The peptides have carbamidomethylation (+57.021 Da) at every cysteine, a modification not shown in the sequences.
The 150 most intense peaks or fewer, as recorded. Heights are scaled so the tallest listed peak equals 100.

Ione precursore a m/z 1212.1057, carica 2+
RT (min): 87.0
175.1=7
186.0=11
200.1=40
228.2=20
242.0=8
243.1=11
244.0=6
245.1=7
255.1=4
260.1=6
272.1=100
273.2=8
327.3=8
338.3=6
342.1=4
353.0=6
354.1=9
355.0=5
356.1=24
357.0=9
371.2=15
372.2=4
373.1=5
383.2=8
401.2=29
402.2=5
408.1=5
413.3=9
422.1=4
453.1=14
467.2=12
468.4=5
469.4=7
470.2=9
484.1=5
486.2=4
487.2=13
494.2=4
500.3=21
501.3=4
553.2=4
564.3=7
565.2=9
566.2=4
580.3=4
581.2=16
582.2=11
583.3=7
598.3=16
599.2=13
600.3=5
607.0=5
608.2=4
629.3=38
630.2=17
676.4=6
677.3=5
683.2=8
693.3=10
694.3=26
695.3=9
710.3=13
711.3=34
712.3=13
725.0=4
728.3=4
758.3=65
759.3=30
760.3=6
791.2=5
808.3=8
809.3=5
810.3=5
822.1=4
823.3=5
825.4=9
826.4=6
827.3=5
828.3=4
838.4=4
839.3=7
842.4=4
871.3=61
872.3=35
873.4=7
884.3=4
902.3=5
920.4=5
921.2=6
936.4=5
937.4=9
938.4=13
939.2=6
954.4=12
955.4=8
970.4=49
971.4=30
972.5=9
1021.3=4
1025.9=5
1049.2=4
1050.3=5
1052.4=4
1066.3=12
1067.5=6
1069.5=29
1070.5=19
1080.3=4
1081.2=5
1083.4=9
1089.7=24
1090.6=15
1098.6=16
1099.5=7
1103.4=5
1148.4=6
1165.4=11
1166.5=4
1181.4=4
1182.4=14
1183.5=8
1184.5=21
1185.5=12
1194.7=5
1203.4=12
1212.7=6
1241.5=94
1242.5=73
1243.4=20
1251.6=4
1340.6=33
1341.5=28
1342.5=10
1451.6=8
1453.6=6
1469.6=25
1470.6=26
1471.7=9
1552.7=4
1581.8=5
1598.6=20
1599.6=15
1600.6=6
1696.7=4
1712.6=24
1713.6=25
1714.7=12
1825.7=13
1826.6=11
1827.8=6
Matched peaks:
175.1 → y1 +R
272.1 → y2 +P
401.2 → y3 +E
500.3 → y4 +V
629.3 → y5 +E
758.3 → y6 +E
871.3 → y7 +I
970.4 → y8 +V
1069.5 → y9 +V
1184.5 → y10 +D
1241.5 → y11 +G
1340.6 → y12 +V
1469.6 → y13 +E
1598.6 → y14 +E
1712.6 → y15 +N
1098.6 → y20++
228.2 → b2 +NI
356.1 → b3 +Q
470.2 → b5 +GG
598.3 → b6 +Q
711.3 → b7 +L
825.4 → b8 +N
954.4 → b9 +E
1083.4 → b10 +E
1182.4 → b11 +V
1453.6 → b14 +GDV
1552.7 → b15 +V
255.1 → y2-NH3
383.2 → y3-H2O
1052.4 → y9-NH3
1451.6 → y13-H2O
453.1 → b5-NH3
580.3 → b6-H2O
581.2 → b6-NH3
693.3 → b7-H2O
694.3 → b7-NH3
808.3 → b8-NH3
936.4 → b9-H2O
937.4 → b9-NH3
1066.3 → b10-NH3
200.1 → a2
683.2 → a7
402.2 → y3 isotope
501.3 → y4 isotope
630.2 → y5 isotope
695.3 → b7-NH3 isotope
712.3 → b7 isotope
759.3 → y6 isotope
809.3 → b8-NH3 isotope
872.3 → y7 isotope
955.4 → b9 isotope
971.4 → y8 isotope
1067.5 → b10-NH3 isotope
1070.5 → y9 isotope
1183.5 → b11 isotope
1185.5 → y10 isotope
1242.5 → y11 isotope
1341.5 → y12 isotope
1470.6 → y13 isotope
1599.6 → y14 isotope
1713.6 → y15 isotope
First choice: NIQGGQLNEEVGDVVIEEVEPR, 0.99
Mods: none; Formula: C102H167N29O39; Monoisotopic mass: 2422.1976 Da; Intensity explained: 68%; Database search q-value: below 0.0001; Protein: Copper amine oxidase domain protein (HMPREF0389_01546, D6GTV7); Species: Filifactor alocis

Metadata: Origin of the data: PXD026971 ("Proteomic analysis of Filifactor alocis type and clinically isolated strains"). Origin (species): Filifactor alocis. The study compares the whole proteomes of a Filifactor alocis reference strain and nine clinical oral isolates by label-free quantification, in triplicate cultures per strain. Strains carrying the RTX toxin gene ftxA are compared with strains lacking it. The sample: material: cells; medium: fastidious anaerobe agar; time: 3 days; extract: tryptic digest (PreOmics iST). The sample was digested using trypsin. Run on Orbitrap Fusion, fragmented with HCD. Fragment m/z values are accurate only to about 0.5.